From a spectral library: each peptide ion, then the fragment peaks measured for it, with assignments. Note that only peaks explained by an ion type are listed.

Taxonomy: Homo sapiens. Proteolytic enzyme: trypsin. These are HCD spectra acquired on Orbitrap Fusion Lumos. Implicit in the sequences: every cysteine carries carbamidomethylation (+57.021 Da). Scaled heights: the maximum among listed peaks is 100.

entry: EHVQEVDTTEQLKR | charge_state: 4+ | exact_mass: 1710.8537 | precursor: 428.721
110.0713 | 100 <Imm-H>;
175.1202 | 64 <y1>;
185.0926 | 16 <int. TT-H2O>;
189.0867 | 33 <int. DT-CO>;
199.0706 | 19 <int. DT-H2O>;
203.1031 | 16 <int. TT>;
217.0818 | 18 <int. DT>;
240.0984 | 13 <int. QE-H2O>;
249.0982 | 63 <b2-H2O>;
258.1084 | 13 <int. QE>;
267.1090 | 67 <b2>;
303.2144 | 22 <y2>;
338.1820 | 18 <a3>;
348.1644 | 26 <b3-H2O>;
366.1779 | 43 <b3>;
387.7271 | 32 <y6^2>;
416.2986 | 25 <y3>;
438.2505 | 26 <y7^2>;
476.2240 | 22 <b4-H2O>;
486.7577 | 23 <y8-H2O^2>;
494.2354 | 32 <b4>;
495.7639 | 45 <y8^2>;
544.3583 | 56 <y4>;
595.2855 | 13 <a5>;
605.2656 | 18 <b5-H2O>;
623.2786 | 54 <b5>;
655.3878 | 13 <y5-H2O>;
673.3994 | 72 <y5>;
774.4474 | 55 <y6>
P(correct): 99%

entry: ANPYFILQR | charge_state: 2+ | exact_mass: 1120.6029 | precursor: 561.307
120.0808 | 100 <Imm-F>;
136.0758 | 65 <Imm-Y>;
158.0922 | 10 <a2>;
169.0609 | 17 <b2-NH3>;
175.1189 | 38 <y1>;
186.0876 | 11 <b2>;
283.1411 | 26 <b3>;
416.2606 | 6 <y3>;
529.3506 | 10 <y4>;
676.4165 | 29 <y5>;
839.4783 | 19 <y6>;
936.5316 | 20 <y7>
P(correct): 99%

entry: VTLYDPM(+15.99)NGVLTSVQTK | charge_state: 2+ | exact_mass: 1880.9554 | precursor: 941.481
129.1024 | 14 <y1-H2O>;
136.0758 | 60 <Imm-Y>;
147.1127 | 19 <y1>;
173.1286 | 24 <a2>;
183.1131 | 52 <b2-H2O>;
187.1437 | 20 <int. TL-CO>;
201.1232 | 48 <b2>;
215.1388 | 25 <int. TL>;
245.0953 | 30 <int. PM(+15.99)>;
248.1610 | 27 <y2>;
249.1605 | 26 <int. LY-CO>;
277.1564 | 14 <int. LY>;
296.1968 | 100 <b3-H2O>;
358.2101 | 14 <y3-H2O>;
359.1393 | 13 <int. PM(+15.99)N>;
359.1947 | 19 <y3-NH3>;
376.2205 | 24 <y3>;
392.1812 | 38 <int. LYD>;
475.2931 | 13 <y4>;
493.2337 | 14 <int. TLYD>;
562.3213 | 36 <y5>;
613.8397 | 19 <y12-CH4SO^2>;
637.3339 | 18 <y12-NH3^2>;
645.8391 | 62 <y12^2>;
663.3691 | 52 <y6>;
776.4523 | 64 <y7>;
875.5288 | 14 <y8>;
932.5427 | 45 <y9>;
1046.5868 | 39 <y10>;
1226.6744 | 73 <y12-CH4SO>;
1290.6686 | 72 <y12>;
1341.7069 | 16 <y13-CH4SO>;
1405.6975 | 18 <y13>
P(correct): 99%